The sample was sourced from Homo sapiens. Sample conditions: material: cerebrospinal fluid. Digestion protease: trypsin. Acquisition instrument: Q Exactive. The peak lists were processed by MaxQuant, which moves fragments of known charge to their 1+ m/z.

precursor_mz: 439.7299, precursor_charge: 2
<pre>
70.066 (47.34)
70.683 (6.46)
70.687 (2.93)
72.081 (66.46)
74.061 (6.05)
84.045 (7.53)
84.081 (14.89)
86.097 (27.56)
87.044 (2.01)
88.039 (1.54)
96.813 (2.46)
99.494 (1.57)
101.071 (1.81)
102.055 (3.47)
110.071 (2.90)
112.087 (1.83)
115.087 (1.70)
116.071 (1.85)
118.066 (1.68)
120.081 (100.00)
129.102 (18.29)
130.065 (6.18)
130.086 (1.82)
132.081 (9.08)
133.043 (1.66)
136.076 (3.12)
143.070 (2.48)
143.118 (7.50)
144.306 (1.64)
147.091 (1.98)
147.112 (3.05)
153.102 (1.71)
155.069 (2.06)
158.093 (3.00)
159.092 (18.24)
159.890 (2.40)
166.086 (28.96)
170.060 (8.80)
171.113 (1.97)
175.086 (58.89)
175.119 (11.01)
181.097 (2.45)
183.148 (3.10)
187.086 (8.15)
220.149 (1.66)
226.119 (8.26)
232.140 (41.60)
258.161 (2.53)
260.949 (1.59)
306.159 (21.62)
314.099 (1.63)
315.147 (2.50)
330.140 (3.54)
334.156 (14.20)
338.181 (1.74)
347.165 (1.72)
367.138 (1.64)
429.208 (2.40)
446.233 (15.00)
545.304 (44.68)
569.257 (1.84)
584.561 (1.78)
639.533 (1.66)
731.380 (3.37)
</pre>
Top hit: FWVVDGR
Match probability: 0.99
Mods: none
Elemental formula: C42H59N11O10
Backbone bonds with an ion: 6 of 6
Protein: 5'-3' exonuclease PLD4 (PLD4, Q96BZ4)
Protein positions: 217-223
Species: Homo sapiens
Precursor neutral mass: 877.445 Da
Residues whose order the peaks leave open: none
Peak labels:
<pre>
70.066 (47.34) [none]
70.683 (6.46) [none]
70.687 (2.93) [none]
72.081 (66.46) [imm(V)]
74.061 (6.05) [none]
84.045 (7.53) [none]
84.081 (14.89) [none]
86.097 (27.56) [none]
87.044 (2.01) [none]
88.039 (1.54) [imm(D)]
96.813 (2.46) [none]
99.494 (1.57) [none]
101.071 (1.81) [none]
102.055 (3.47) [none]
110.071 (2.90) [none]
112.087 (1.83) [imm(R-NH3)]
115.087 (1.70) [none]
116.071 (1.85) [none]
118.066 (1.68) [none]
120.081 (100.00) [imm(F)]
129.102 (18.29) [none]
130.065 (6.18) [none]
130.086 (1.82) [none]
132.081 (9.08) [none]
133.043 (1.66) [none]
136.076 (3.12) [none]
143.070 (2.48) [none]
143.118 (7.50) [none]
144.306 (1.64) [none]
147.091 (1.98) [none]
147.112 (3.05) [none]
153.102 (1.71) [none]
155.069 (2.06) [none]
158.093 (3.00) [y(1)-NH3]
159.092 (18.24) [imm(W)]
159.890 (2.40) [none]
166.086 (28.96) [none]
170.060 (8.80) [none]
171.113 (1.97) [none]
175.086 (58.89) [none]
175.119 (11.01) [y(1)]
181.097 (2.45) [none]
183.148 (3.10) [none]
187.086 (8.15) [none]
220.149 (1.66) [none]
226.119 (8.26) [none]
232.140 (41.60) [y(2)]
258.161 (2.53) [none]
260.949 (1.59) [none]
306.159 (21.62) [a(2)]
314.099 (1.63) [none]
315.147 (2.50) [none]
330.140 (3.54) [y(3)-NH3]
334.156 (14.20) [b(2)]
338.181 (1.74) [none]
347.165 (1.72) [y(3)]
367.138 (1.64) [none]
429.208 (2.40) [y(4)-NH3]
446.233 (15.00) [y(4)]
545.304 (44.68) [y(5)]
569.257 (1.84) [none]
584.561 (1.78) [none]
639.533 (1.66) [none]
731.380 (3.37) [y(6)]
</pre>